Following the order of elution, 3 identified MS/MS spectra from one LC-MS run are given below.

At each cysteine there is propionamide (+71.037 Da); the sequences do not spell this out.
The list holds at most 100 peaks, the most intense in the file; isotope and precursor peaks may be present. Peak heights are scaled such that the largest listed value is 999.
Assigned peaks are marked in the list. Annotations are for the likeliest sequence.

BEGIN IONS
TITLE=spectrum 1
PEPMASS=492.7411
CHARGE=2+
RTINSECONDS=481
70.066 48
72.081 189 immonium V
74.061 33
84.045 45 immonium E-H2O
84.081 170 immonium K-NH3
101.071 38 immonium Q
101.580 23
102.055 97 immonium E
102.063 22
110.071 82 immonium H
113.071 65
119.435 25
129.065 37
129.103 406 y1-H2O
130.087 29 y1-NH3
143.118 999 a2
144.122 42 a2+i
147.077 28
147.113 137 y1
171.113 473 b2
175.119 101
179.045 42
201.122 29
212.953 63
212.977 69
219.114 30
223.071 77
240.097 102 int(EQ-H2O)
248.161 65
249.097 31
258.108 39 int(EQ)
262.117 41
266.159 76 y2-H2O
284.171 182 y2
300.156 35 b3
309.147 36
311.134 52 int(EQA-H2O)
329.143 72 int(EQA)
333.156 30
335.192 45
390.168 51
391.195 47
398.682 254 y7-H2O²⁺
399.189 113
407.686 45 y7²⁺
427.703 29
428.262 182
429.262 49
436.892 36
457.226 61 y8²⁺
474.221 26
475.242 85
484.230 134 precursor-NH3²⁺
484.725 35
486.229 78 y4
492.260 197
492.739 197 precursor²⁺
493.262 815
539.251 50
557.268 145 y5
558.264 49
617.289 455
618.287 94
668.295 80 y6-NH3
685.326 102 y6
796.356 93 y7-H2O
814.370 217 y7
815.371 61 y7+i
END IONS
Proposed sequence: AVEQASDHK
Confidence: high
Calculated mass: 983.4672 Da
Mass error: +0.4 ppm
Bonds covered: 7 of 8

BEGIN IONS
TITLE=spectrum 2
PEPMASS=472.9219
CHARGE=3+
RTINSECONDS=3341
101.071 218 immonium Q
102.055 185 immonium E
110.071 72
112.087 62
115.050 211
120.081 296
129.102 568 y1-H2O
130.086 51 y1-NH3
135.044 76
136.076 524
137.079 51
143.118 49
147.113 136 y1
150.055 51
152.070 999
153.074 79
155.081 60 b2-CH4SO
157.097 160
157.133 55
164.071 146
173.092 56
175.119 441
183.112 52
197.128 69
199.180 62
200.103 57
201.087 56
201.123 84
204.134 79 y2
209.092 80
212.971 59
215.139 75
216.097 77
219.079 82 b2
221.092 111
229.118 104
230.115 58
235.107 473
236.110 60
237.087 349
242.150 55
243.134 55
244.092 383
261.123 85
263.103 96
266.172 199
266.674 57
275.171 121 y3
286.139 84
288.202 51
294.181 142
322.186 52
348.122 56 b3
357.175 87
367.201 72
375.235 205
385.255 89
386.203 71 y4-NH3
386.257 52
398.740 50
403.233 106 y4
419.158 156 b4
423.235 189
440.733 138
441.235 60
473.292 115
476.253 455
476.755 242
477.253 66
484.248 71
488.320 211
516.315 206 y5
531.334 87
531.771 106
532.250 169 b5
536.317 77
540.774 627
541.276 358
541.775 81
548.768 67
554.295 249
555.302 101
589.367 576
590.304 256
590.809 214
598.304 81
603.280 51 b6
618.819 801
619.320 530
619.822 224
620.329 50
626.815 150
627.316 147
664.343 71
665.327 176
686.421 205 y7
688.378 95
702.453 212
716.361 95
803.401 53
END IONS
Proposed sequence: M(+15.99)AEAIAQGLIQAGK
Confidence: fairly high
Calculated mass: 1415.7443 Da
Mass error: -0.3 ppm
Bonds covered: 11 of 13
Likely also present: GGELTISLR (2+), giving 115.05 -> b2; 175.12 -> y1; 244.09 -> b3; 288.20 -> y2; 357.18 -> b4; 375.24 -> y3; 488.32 -> y4; 589.37 -> y5; 702.45 -> y6

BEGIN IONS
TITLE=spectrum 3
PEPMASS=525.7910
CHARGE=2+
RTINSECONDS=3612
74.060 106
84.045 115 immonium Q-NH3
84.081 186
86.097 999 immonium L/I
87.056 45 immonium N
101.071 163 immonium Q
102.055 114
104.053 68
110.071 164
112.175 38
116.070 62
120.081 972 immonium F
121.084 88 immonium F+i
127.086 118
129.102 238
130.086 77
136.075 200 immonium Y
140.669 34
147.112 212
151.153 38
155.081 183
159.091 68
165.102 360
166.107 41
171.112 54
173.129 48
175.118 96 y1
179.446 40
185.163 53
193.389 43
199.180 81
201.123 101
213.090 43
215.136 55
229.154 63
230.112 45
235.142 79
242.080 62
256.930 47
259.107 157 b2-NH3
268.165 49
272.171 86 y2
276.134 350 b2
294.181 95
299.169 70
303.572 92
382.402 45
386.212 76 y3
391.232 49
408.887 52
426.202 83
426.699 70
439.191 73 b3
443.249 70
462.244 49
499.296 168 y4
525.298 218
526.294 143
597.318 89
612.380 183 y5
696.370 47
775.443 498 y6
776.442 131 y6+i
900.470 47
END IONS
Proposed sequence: FQYLLNPR
Confidence: high
Calculated mass: 1049.5658 Da
Mass error: +1.6 ppm
Bonds covered: 6 of 7

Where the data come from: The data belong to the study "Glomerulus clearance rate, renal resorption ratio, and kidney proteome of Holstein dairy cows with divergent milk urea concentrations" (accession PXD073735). The sample comes from Bos taurus. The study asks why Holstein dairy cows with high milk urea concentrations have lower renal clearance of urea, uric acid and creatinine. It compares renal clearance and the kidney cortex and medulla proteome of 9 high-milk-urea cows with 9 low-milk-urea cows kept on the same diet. Recorded for this sample: strain: German Holstein; material: kidney cortex and medulla; medium: total mixed ration, 15% crude protein. Protease used: trypsin. The peptides were measured on Q Exactive HF.